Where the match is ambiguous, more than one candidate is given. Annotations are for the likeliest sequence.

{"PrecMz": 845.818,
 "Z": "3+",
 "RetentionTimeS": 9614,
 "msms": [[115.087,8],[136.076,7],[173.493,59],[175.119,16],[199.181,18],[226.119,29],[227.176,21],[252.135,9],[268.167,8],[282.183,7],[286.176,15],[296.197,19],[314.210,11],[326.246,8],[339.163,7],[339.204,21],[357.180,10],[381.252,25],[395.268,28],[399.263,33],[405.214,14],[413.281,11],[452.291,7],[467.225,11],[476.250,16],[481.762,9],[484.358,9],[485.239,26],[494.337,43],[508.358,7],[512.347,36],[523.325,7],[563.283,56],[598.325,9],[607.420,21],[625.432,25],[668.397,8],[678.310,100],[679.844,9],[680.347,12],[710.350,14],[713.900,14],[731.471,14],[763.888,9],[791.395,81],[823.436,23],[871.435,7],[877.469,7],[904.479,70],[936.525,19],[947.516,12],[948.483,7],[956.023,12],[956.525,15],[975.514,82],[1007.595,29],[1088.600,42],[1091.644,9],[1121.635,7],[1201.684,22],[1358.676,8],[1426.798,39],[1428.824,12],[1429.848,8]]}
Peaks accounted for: y(1) (175.119) | y(3) (405.214) | y(4) (476.250) | y(5) (563.283) | y(6) (678.310) | y(7) (791.395) | y(8) (904.479) | y(9) (975.514) | y(10) (1088.600) | y(11) (1201.684) | y(13) (1426.798) | y(13) 2+ (713.900) | y(18) 2+ (956.023) | b(2) (227.176) | b(3) (314.210) | b(4) (413.281) | b(5) (512.347) | b(6) (625.432) | y(18)-NH3 2+ (947.516) | b(3)-H2O (296.197) | b(4)-H2O (395.268) | b(5)-H2O (494.337) | b(6)-H2O (607.420) | b(11)-H2O (1091.644) | b(14)-H2O (1429.848) | a(2) (199.181) | internal QP (226.119) | internal SVV-H2O (268.167) | internal SVV (286.176) | internal PQL (339.204) | internal PTAS (357.180) | internal LSVV (399.263) | internal PQLL (452.291) | internal PTASQ (485.239) | internal PQLLA (523.325) | y(18) 2+ iso1 (956.525)
Best candidate: LLSVVLPTASQPQLLALLDSATER
Confidence: 0.99
Modified residues: none
Chemical formula: C113H195N29O36
Theoretical neutral mass: 2534.4320 Da
Bonds covered: 16 of 23
Protein match: Limbin (EVC2, Q86UK5)
Position in protein: 1142-1165

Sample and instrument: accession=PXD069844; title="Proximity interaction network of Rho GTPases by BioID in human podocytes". The sample is from Homo sapiens. BioID proximity labelling in immortalized human podocytes with BirA-tagged RhoA, Rac1 and Cdc42 baits. Baits cover wild-type, nucleotide-free and constitutively active forms to map interactors of each nucleotide state. Experimental condition: material: immortalized podocytes, streptavidin pulldown; treatment: BioID bait Rac1; genotype: nucleotide-free mutant. Digestion: trypsin. Recorded on Orbitrap Fusion.